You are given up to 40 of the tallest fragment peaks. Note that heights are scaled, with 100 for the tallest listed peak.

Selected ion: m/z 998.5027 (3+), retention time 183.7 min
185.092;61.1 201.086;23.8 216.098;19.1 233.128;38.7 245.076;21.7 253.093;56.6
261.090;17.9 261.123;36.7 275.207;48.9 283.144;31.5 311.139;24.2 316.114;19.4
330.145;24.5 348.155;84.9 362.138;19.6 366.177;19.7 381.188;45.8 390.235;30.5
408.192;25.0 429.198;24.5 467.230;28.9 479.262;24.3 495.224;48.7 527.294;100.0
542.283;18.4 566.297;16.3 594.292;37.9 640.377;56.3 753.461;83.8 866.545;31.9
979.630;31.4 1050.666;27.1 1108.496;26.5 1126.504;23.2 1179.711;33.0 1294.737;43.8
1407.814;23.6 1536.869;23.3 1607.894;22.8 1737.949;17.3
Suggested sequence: SPYFVTNSETMEAELDEALILIHDKK [secure]
Modifications: none
Precursor error: +4.1 ppm
Share of listed intensity explained: 97%
Protein match: Chaperonin GroEL (groEL, Q8KF02)
Organism: Chlorobaculum tepidum
Peak assignments: 185.092 b2 | 201.086 internal-EA | 216.098 internal-TN | 233.128 internal-PY-CO | 245.076 internal-DE | 253.093 internal-HD | 261.090 internal-ME | 261.123 internal-PY | 275.207 y2 | 283.144 internal-YF-CO | 311.139 internal-YF | 316.114 internal-DEA | 330.145 b3-H2O | 348.155 b3 | 362.138 internal-ETM | 366.177 internal-IHD | 381.188 internal-HDK | 390.235 y3 | 408.192 internal-PYF | 429.198 internal-AELD | 467.230 a4 | 479.262 internal-LIHD | 495.224 b4 | 527.294 y4 | 566.297 a5 | 594.292 b5 | 640.377 y5 | 753.461 y6 | 866.545 y7 | 979.630 y8 | 1050.666 y9 | 1108.496 b10-H2O | 1126.504 b10 | 1179.711 y10 | 1294.737 y11 | 1407.814 y12 | 1536.869 y13 | 1607.894 y14

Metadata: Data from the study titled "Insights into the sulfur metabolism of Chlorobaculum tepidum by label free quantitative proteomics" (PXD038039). The material is from Chlorobaculum tepidum TLS. Conditions of this sample: material: whole cell lysate; time: 20 hours post incubation. Proteolysis: trypsin. The data were collected using HCD fragmentation.